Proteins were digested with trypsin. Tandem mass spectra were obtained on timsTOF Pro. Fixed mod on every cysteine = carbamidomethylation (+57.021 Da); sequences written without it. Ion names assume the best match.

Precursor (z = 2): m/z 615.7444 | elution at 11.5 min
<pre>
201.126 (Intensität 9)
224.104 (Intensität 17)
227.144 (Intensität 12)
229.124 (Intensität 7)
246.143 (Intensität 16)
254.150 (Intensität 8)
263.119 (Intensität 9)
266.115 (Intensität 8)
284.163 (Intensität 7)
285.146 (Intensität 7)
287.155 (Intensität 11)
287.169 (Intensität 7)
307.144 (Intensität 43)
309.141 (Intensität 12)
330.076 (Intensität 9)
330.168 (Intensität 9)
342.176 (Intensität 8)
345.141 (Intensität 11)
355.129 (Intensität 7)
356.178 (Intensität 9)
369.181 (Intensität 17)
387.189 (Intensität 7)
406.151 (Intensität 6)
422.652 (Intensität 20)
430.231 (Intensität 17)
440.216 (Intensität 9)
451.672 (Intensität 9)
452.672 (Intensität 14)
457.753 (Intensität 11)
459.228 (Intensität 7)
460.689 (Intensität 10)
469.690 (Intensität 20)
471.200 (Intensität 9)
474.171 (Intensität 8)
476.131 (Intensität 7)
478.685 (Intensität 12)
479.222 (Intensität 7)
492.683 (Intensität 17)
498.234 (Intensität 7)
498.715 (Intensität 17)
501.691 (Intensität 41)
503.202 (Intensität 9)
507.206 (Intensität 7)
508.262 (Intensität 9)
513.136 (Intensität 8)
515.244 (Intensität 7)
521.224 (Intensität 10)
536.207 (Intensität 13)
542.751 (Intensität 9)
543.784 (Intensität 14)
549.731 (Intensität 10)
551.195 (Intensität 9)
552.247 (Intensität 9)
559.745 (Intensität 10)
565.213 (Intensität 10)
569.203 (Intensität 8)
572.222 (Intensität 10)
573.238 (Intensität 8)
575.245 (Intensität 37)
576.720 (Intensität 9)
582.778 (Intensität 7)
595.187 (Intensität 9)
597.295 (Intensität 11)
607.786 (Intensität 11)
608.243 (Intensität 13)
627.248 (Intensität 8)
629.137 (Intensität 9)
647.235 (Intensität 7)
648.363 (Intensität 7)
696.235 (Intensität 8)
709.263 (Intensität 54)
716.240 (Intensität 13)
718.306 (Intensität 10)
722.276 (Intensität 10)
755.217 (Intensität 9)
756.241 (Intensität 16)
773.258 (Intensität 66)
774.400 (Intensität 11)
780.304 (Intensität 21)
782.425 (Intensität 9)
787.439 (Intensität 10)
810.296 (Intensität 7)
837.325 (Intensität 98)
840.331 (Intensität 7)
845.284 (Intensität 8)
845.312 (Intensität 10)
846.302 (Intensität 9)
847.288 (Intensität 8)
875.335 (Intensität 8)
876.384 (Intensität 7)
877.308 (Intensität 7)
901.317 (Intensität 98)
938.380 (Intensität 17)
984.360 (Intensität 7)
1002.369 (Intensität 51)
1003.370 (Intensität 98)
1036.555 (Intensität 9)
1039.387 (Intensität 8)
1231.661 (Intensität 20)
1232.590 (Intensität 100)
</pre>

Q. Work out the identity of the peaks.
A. {"201.126": "a2", "307.144": "y2", "330.168": "b3", "369.181": "b4-18", "387.189": "b4", "422.652": "y7(2+)", "440.216": "b5-18", "469.690": "y9-64(2+)", "492.683": "y9-18(2+)", "501.691": "y9(2+)", "515.244": "b6", "551.195": "y4-18", "569.203": "y4", "709.263": "y6-64", "716.240": "y5", "756.241": "y6-17", "773.258": "y6", "780.304": "y7-64", "837.325": "y8-64", "901.317": "y8", "984.360": "y9-18", "1002.369": "y9"}

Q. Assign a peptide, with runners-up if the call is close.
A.
- DLTGAGM(+15.99)M(+15.99)DCK (confident)

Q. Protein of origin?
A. Elongation factor Ts (tsf, Q57CX8), residues 13 to 23.

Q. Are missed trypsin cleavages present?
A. Zero.

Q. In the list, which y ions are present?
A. y2, y4, y5, y6, y7, y8 and y9.

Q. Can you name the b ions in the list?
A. b3, b4 and b6.